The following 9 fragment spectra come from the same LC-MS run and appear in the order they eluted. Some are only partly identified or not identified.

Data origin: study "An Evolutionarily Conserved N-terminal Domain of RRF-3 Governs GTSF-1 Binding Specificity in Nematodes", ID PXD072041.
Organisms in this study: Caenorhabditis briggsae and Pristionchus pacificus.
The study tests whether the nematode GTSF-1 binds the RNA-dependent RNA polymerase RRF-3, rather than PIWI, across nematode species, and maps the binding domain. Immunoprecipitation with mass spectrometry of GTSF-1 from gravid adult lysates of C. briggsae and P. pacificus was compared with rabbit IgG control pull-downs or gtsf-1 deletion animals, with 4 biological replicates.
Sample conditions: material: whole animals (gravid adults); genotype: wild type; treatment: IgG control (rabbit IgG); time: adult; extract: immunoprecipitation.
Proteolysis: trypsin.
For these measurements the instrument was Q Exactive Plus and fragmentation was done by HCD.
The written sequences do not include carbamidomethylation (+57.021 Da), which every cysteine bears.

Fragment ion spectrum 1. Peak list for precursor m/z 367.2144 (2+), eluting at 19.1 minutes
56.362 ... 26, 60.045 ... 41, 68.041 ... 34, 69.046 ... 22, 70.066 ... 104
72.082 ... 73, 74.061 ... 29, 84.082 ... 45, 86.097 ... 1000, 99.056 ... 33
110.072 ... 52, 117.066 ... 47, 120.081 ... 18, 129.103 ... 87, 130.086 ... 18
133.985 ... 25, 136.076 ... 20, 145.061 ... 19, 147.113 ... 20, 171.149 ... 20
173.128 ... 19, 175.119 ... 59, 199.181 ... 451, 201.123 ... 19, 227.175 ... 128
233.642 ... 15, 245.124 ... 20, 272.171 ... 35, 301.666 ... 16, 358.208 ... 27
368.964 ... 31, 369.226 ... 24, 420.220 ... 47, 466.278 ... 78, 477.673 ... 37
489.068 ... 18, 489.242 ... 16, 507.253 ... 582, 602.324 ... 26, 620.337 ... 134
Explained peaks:
S immonium: 60.045
L/I immonium: 86.097
int LS-CO: 173.128
y1: 175.119
a2: 199.181
int LS: 201.123
b2: 227.175
y2-NH3: 245.124
y6-H2O++: 301.666
prec-H2O++: 358.208
y4: 420.220
y5-H2O: 489.242
y5: 507.253
y6-H2O: 602.324
y6: 620.337
Assignment: ILSSASR, probability 0.75; else something unlisted, probability 0.25
Measured neutral mass: 732.414 Da

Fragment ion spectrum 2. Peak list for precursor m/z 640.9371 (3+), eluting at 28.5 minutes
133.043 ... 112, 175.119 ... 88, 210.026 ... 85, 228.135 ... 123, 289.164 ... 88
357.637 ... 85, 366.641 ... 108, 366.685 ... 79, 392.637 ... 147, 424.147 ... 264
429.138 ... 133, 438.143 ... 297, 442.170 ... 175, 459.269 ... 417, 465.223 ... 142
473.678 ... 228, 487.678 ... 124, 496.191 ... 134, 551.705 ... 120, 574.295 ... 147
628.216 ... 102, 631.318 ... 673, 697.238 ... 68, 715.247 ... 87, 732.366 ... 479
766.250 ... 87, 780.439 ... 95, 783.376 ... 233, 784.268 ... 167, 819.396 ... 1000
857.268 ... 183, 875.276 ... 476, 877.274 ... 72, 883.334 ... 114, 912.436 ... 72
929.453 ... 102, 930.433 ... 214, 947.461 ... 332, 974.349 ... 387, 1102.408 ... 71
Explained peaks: -
Assignment: unidentified
Measured neutral mass: 1919.789 Da

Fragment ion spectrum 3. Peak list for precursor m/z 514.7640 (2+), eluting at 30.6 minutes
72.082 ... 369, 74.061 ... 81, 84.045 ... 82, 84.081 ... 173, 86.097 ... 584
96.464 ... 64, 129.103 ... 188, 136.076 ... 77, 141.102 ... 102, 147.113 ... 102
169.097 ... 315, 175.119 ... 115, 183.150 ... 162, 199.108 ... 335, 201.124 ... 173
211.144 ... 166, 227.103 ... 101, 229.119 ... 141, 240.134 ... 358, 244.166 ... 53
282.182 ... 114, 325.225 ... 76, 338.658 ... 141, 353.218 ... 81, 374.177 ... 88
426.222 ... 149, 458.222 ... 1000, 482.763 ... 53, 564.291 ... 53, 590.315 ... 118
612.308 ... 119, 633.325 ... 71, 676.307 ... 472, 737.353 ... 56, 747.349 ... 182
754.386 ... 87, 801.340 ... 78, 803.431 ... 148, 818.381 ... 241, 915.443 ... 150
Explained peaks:
E-H2O immonium: 84.045
L/I immonium: 86.097
int PA-CO: 141.102
int PA: 169.097
y1: 175.119
a2: 183.150
int PE-CO: 199.108
b2: 211.144
int PE: 227.103
int PAA: 240.134
b3: 282.182
a4: 325.225
y5++: 338.658
b4: 353.218
y6++: 374.177
y8-CH4SO++: 426.222
y8++: 458.222
prec-CH4SO++: 482.763
y5-CH4SO: 612.308
y5: 676.307
y6: 747.349
y7-CH4SO: 754.386
y7: 818.381
y8: 915.443
Assignment: IPAAPEQM(ox)R, probability 0.80; else something unlisted, probability 0.20
Measured neutral mass: 1027.513 Da

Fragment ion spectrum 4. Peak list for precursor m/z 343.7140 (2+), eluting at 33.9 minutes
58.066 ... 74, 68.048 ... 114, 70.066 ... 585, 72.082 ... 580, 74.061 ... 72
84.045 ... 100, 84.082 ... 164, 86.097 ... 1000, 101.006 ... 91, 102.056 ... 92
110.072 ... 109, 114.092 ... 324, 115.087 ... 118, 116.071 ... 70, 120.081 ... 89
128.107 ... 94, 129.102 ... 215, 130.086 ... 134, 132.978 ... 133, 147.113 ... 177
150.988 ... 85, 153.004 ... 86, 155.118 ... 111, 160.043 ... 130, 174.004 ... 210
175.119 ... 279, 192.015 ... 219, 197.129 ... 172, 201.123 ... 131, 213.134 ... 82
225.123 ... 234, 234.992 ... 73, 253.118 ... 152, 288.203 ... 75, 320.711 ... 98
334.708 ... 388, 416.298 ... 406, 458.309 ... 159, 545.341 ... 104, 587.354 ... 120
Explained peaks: -
Assignment: unassigned
Measured neutral mass: 685.413 Da

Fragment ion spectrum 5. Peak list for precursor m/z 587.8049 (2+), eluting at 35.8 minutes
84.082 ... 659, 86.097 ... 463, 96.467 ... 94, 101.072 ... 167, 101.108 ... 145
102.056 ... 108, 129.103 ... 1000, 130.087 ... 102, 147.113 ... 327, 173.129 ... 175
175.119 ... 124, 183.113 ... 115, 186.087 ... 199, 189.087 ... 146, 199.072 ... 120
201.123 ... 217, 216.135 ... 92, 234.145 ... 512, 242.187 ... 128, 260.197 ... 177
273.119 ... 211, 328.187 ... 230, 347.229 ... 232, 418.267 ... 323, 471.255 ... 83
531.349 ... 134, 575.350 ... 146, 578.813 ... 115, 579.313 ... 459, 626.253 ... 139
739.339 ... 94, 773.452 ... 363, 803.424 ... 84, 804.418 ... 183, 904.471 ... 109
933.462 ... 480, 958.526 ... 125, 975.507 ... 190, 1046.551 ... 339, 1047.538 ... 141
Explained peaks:
K-NH3 immonium: 84.082
L/I immonium: 86.097
Q immonium: 101.072
K immonium: 101.108
a1: 102.056
y1-H2O: 129.103
y1-NH3: 130.087
y1: 147.113
a2: 189.087
b2-H2O: 199.072
y2-H2O: 216.135
y2: 234.145
int SGQ: 273.119
y3: 347.229
y4: 418.267
y9-NH3++: 471.255
y5: 531.349
b6-H2O: 626.253
b7-H2O: 739.339
y7: 773.452
y9: 958.526
Assignment: ESGQNQLALSK, probability 0.98
Explained intensity: 60%
From protein: Lissencephaly-1 homolog (WBGene00278409, A0A2A6CQT5)
Measured neutral mass: 1173.595 Da
Likely co-fragmented peptide: KLENDVTISR, charge 2, m/z 587.83; its peaks: y1 175.119, b2 242.187, y5 575.350, y7 804.418, y8 933.462, y9 1046.551

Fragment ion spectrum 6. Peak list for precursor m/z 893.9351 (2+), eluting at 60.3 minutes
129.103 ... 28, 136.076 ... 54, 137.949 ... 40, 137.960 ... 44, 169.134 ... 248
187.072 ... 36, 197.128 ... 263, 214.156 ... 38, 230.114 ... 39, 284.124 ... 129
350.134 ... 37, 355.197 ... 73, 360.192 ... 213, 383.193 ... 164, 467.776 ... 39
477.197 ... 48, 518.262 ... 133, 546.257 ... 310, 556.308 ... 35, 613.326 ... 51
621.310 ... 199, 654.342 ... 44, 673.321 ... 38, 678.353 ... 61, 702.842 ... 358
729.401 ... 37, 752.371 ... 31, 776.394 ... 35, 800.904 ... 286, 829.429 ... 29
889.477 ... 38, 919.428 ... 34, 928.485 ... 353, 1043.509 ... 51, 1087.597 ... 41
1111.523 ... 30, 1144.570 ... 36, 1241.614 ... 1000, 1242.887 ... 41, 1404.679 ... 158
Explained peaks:
Y immonium: 136.076
int PV-CO: 169.134
b2: 187.072
int PV: 197.128
b3: 284.124
a4: 355.197
int PVY: 360.192
b4: 383.193
int YPTD: 477.197
a5: 518.262
b5: 546.257
y11++: 621.310
int PVYPTD: 673.321
y12++: 702.842
y13++: 752.371
y14++: 800.904
y8: 928.485
y9: 1043.509
y10: 1144.570
y11: 1241.614
y12: 1404.679
Assignment: GEPVYPTDPQAQELSR, probability 0.90
Explained intensity: 85%
From protein: Protein-UDP acetylgalactosaminyltransferase 7 (WBGene00103740, A0A2A6CSY5)
Measured neutral mass: 1785.856 Da

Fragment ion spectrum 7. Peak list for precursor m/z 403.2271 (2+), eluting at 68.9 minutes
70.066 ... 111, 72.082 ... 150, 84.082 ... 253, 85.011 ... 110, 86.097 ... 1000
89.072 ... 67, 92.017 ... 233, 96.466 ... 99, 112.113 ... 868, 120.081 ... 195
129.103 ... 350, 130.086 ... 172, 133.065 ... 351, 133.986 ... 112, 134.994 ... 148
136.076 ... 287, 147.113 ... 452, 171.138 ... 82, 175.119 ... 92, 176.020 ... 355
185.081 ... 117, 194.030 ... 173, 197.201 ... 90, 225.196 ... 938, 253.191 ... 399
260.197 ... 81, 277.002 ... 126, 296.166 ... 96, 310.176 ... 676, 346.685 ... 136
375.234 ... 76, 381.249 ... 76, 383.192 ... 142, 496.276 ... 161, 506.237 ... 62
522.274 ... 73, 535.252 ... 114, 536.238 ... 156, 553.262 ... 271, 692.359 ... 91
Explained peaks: -
Assignment: unassigned
Measured neutral mass: 804.440 Da

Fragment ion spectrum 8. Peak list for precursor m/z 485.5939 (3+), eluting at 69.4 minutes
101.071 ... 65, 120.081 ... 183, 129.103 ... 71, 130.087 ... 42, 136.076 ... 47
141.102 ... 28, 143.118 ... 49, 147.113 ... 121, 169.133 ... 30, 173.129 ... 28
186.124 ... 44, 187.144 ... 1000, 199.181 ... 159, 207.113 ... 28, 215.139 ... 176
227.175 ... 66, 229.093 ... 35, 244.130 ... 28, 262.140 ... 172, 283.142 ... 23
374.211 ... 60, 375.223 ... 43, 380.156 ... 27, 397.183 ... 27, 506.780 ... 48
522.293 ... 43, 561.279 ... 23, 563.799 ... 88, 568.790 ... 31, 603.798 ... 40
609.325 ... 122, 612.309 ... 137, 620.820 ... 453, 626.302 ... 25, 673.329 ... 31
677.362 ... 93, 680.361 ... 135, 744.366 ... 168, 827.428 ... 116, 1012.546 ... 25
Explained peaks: -
Assignment: no reliable match
Measured neutral mass: 1453.760 Da

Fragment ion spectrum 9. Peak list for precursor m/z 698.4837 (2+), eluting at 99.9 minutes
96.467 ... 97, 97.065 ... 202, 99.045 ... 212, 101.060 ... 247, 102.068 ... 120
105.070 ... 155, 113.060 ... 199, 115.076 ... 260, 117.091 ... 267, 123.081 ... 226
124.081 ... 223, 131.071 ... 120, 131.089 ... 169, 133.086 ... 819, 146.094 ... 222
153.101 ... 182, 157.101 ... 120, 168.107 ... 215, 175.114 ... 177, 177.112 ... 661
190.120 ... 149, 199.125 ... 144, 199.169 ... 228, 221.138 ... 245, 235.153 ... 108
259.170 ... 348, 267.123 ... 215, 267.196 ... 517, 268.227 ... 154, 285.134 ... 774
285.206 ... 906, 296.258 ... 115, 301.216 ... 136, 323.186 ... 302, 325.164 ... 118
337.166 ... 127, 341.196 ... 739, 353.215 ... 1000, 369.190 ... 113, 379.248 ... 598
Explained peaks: -
Assignment: none found
Measured neutral mass: 1394.953 Da